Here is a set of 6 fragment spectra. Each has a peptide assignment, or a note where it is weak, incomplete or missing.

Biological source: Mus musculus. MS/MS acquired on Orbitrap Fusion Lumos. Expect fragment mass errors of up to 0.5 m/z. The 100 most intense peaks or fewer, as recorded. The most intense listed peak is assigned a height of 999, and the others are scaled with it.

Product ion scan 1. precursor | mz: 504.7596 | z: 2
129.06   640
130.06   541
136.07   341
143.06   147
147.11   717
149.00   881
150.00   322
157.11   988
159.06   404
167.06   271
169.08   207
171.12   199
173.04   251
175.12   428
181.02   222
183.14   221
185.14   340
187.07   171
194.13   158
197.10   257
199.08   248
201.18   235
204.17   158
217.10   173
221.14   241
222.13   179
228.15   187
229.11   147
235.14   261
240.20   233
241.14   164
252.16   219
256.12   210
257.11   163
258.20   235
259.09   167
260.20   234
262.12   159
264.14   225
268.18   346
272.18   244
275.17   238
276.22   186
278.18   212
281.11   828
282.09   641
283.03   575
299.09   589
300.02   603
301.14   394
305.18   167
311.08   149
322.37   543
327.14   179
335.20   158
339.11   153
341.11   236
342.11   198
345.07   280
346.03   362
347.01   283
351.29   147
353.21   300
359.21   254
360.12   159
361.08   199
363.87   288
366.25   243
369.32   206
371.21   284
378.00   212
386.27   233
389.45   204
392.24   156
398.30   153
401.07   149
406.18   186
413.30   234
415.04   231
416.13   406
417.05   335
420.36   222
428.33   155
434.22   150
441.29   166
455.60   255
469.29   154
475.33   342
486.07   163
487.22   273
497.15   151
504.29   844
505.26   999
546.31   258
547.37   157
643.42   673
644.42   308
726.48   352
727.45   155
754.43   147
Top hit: ALT(ph)PASLQK (0.99)
Matched peaks: a2 = 157.11, y1 = 147.11, y6 = 643.42, y6^2+ = 322.37, y7-H3PO4 = 726.48, b3-H3PO4 = 268.18, y4 = 475.33, b2 = 185.14, y6 iso1 = 644.42, b2-H2O = 167.06, y5 = 546.31, b3 = 366.25, y2 = 275.17, y7-H3PO4 iso1 = 727.45

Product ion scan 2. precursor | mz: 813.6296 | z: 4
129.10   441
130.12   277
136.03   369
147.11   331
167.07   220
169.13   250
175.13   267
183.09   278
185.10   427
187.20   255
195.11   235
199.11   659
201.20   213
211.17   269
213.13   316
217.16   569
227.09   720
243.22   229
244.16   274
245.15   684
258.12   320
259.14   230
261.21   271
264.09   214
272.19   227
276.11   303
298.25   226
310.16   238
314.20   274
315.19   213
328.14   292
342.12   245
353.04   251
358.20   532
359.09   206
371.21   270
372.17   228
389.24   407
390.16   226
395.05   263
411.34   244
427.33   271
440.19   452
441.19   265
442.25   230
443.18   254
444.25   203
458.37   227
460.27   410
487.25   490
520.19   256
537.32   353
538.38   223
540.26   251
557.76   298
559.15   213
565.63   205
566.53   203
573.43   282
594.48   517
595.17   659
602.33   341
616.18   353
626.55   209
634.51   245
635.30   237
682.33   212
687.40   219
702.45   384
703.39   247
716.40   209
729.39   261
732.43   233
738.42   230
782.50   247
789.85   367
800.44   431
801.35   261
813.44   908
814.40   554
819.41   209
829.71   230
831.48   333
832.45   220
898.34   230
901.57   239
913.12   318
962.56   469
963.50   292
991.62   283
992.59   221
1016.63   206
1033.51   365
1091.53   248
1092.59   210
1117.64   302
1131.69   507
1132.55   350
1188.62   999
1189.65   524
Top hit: KLES(ph)PPPSTNPFLEDETTPEMEELALEK (0.50); or KLESPPPS(ph)TNPFLEDETTPEMEELALEK (0.20); or KLESPPPSTNPFLEDETT(ph)PEMEELALEK (0.10); or KLESPPPST(ph)NPFLEDETTPEMEELALEK (0.10)
Matched peaks (top candidate): y10 = 1188.62, y10 iso1 = 1189.65, b10 = 1131.69, y8 = 962.56, y1-H2O = 129.10, y4 = 460.27, y3 = 389.24, y6 = 702.45, b10-H3PO4 = 1033.51, b5-H3PO4 = 537.32, b10 iso1 = 1132.55, y7 = 831.48, y1 = 147.11, y2 = 276.11, y8 iso1 = 963.50, y5 = 573.43, b3 or y3-H2O = 371.21, y9 = 1091.53, y3^2+ = 195.11, b6 = 732.43, y7 iso1 = 832.45, y9 iso1 = 1092.59

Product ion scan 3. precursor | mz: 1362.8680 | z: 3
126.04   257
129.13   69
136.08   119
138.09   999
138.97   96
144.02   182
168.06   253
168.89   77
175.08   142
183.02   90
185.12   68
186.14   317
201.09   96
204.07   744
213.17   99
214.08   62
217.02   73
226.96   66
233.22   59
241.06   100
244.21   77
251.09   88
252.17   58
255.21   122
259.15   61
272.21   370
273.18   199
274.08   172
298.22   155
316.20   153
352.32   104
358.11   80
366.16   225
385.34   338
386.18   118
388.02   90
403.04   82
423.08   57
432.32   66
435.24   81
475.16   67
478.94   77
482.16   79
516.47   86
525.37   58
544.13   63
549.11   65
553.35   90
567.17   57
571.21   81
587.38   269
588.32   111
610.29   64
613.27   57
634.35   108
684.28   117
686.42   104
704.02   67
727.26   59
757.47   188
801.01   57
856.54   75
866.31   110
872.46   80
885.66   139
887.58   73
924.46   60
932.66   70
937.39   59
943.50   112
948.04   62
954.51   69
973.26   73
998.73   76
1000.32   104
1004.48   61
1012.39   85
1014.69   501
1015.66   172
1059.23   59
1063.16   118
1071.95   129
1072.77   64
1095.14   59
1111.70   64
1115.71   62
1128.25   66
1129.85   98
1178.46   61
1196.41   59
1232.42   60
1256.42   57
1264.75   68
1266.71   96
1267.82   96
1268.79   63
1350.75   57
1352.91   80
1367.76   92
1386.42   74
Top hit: no confident match

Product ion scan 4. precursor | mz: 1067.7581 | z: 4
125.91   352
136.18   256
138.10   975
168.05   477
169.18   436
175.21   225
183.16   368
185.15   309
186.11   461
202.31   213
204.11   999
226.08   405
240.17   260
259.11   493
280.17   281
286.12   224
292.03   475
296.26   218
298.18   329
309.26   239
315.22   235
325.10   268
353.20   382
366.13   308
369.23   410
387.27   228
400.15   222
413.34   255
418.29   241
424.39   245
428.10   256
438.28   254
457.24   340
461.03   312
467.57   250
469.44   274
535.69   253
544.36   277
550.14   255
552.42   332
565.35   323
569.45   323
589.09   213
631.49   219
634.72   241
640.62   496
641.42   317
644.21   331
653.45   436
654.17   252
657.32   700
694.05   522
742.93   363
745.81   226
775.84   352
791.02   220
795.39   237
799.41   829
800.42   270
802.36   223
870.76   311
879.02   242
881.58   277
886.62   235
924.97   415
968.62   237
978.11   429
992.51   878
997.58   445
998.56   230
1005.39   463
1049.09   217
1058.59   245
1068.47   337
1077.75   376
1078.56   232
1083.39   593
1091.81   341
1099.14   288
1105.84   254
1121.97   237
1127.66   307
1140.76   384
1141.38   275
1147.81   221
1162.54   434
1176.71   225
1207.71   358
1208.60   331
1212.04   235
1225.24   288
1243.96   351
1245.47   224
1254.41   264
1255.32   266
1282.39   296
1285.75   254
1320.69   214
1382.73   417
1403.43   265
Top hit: no peptide assigned

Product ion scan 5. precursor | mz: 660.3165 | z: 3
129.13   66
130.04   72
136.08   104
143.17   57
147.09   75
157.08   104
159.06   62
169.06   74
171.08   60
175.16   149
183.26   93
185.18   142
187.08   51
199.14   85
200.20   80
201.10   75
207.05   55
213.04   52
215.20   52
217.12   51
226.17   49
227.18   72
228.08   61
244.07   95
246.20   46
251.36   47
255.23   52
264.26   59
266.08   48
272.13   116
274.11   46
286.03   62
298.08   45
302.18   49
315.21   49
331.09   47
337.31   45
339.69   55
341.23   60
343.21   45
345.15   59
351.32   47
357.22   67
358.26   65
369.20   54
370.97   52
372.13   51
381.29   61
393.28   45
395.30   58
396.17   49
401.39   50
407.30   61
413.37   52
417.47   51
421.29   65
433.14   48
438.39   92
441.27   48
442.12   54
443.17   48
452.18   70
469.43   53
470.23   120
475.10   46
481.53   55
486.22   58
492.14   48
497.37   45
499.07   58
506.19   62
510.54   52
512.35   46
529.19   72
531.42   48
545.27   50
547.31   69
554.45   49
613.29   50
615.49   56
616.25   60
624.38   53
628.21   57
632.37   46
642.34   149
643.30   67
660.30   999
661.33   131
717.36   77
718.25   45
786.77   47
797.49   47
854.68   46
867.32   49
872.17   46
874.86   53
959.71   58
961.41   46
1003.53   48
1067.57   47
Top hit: IALNLEGCALS(ph)PTSQEPR (0.98)
Matched peaks: y1 = 175.16, b2 = 185.18, y2 = 272.13, y1-H2O or a2 = 157.08, y6 = 717.36, y4 = 529.19, y5 = 616.25, b16^2+ = 854.68, y6 iso1 = 718.25, a5 = 497.37

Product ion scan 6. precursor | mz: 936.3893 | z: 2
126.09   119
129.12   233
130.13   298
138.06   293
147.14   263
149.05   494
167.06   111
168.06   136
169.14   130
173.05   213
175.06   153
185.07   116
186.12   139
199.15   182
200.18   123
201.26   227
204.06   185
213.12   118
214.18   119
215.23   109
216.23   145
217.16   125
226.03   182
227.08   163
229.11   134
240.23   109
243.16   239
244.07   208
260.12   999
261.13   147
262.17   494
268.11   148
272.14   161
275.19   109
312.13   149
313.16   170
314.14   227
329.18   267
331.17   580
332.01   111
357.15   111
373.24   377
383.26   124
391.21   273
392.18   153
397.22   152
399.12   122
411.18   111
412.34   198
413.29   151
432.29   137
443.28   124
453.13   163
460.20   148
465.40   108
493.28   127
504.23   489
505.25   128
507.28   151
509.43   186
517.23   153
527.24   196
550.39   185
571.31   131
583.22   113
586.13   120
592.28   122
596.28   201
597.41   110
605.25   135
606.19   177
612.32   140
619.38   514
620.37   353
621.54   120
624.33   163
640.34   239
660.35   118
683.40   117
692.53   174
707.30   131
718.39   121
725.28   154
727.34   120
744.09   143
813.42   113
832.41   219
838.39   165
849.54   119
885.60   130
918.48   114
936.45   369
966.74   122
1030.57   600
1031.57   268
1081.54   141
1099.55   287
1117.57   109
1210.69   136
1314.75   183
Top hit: MQAESQS(ph)PTNVDLEDK (0.80); or MQAES(ph)QSPTNVDLEDK (0.20)
Matched peaks (top candidate): b2 = 260.12, y9 = 1030.57, b3 = 331.17, y5 = 619.38, y2 = 262.17, y4 = 504.23, y1-NH3 = 130.13, y10-H3PO4 = 1099.55, y3 = 391.21, y9 iso1 = 1031.57, y1 = 147.14, b2-NH3 = 243.16, y1-H2O = 129.12, b3-NH3 = 314.14, y7 = 832.41, b3-H2O = 313.16, b4 = 460.20, a4 = 432.29, y4 iso1 = 505.25, b4-NH3 = 443.28, y6 = 718.39